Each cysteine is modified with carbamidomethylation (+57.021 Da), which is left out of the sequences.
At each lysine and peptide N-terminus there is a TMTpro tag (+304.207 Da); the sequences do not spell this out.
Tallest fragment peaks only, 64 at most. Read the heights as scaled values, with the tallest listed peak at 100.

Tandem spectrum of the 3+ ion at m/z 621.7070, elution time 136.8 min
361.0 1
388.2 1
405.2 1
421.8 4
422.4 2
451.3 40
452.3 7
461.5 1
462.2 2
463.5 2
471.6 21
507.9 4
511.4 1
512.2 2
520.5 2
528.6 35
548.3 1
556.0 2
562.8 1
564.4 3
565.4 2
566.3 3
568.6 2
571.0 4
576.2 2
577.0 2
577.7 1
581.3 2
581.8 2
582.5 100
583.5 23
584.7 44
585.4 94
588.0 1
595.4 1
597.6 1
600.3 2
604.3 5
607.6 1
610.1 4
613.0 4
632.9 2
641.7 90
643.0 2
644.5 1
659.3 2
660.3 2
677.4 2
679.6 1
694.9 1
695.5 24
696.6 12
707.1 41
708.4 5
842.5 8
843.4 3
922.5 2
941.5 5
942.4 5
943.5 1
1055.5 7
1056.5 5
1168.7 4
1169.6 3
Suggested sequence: YLNFVNLIMK
Confidence in the match: confident, 99%
Competing matches: n/a
Modified residues: only the fixed ones; Chemical formula: C76[13C]14H145N15[15N]4O20S; Precursor mass error: +0.4 ppm; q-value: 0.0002; Protein: Rod cGMP-specific 3',5'-cyclic phosphodiesterase subunit alpha (Pde6a, P27664); Neutral mass: 1862.099 Da
Ion assignments: 582.5 [y2], 641.7 [b8++ or y8++], 584.7 [b7++ or y7++], 707.1 [b9++], 451.3 [y1], 528.6 [b6++], 695.5 [y3], 583.5 [y2 13C], 471.6 [b5++], 696.6 [y3 13C], 842.5 [b4], 1055.5 [b6], 452.3 [y1 13C], 941.5 [b5], 1056.5 [b6 13C], 843.4 [b4 13C], 564.4 [y2-H2O]

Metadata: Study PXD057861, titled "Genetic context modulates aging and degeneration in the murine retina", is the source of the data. The material is from Mus musculus. Sample details: material: retina; mixed conditions: nine mouse strains at 4, 12 and 18 months, both sexes, plus pooled carrier channel. Enzyme used for proteolysis: trypsin. Fragmentation by CID; spectra measured on Orbitrap Eclipse. Fragment masses are of low resolution, good to about 0.5 m/z.